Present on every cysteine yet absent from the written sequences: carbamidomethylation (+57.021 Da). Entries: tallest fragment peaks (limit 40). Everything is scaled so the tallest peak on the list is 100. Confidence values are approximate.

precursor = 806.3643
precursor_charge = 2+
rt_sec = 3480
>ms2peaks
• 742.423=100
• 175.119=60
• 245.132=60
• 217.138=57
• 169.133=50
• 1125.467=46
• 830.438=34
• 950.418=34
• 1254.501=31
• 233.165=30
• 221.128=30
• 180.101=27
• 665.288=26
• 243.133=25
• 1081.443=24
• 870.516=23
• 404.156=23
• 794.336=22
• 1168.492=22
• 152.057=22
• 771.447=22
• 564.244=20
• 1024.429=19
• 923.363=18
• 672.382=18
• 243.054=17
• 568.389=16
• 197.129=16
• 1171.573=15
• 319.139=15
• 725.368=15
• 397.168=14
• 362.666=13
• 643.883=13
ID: LMIETTEETGGDGMK [near certain]
Modified residues: none | Theoretical neutral mass: 1610.7168 Da | Precursor mass error: -1.7 ppm | Share of listed intensity explained: 31% | Source protein: Peptidase M20 dimerisation domain-containing protein (Rmet_4890, Q1LDM4) | Protein positions: 238-252 | Taxon: Cupriavidus metallidurans | Neutral mass: 1610.714 Da
Peak identities: a2 = 217.138; b2 = 245.132; y6 = 564.244; y7 = 665.288; y8 = 794.336; y9 = 923.363; y10 = 1024.429; y11 = 1125.467; y12 = 1254.501

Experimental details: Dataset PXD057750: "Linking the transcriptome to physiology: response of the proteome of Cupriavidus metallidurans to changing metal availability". The sample is from Cupriavidus metallidurans CH34. Sample details: medium: Tris-buffered mineral salt medium with sodium gluconate. enzyme=trypsin. Mass spectrometer: Orbitrap Exploris 480. Fragmentation method: HCD.